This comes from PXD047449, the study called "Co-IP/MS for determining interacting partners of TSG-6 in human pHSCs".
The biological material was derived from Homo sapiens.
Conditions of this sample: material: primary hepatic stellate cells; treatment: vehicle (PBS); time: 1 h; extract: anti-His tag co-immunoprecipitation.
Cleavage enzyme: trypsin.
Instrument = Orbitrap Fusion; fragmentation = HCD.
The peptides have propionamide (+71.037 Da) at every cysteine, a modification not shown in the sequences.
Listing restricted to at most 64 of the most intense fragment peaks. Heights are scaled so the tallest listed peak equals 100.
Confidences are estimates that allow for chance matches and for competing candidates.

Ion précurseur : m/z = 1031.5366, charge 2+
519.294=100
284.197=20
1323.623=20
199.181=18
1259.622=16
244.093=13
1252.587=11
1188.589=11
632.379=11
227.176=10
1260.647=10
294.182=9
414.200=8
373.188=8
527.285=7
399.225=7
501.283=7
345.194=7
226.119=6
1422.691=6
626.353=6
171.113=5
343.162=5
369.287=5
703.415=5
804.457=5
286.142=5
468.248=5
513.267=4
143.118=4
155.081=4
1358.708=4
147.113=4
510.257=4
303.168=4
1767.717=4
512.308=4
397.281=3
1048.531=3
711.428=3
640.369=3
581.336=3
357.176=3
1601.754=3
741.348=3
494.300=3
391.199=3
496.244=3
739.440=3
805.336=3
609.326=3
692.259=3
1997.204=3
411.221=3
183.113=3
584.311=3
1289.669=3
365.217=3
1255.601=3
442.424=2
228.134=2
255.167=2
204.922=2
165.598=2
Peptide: IIGLDQVAGM(+15.99)S(+27.99)ETALPGAFK, probability 85%
Theoretical neutral mass: 2061.0452 Da
Precursor mass error: +6.5 ppm
Bonds covered: 15 of 19
Protein match: Myosin-9 (MYH9, P35579)
Location: 618-637
Protein's organism: Homo sapiens
Order not shown by the fragments: G9-M10, S11-E12, P16-G17
Fragment ions:
int(IG-CO) 143.118
y1 147.113
int(PG) 155.081
int(IG) 171.113
a2 199.181
int(PGA) 226.119
b2 227.176
int(QV) 228.134
int(DQ) 244.093
b3 284.197
int(GLD) 286.142
y2 294.182
int(DQV) 343.162
int(LDQ) 357.176
y3 365.217
a4 369.287
int(PGAF) 373.188
b4 397.281
int(IGLD) 399.225
int(GLDQ) 414.200
b5-H2O 494.300
b5 512.308
y5 519.294
y6 632.379
b6 640.369
y7 703.415
b7 739.440
y8 804.457
y10 1048.531
y12-CH4SO 1188.589
y12 1252.587
y13-CH4SO 1259.622
y13 1323.623
y14 1422.691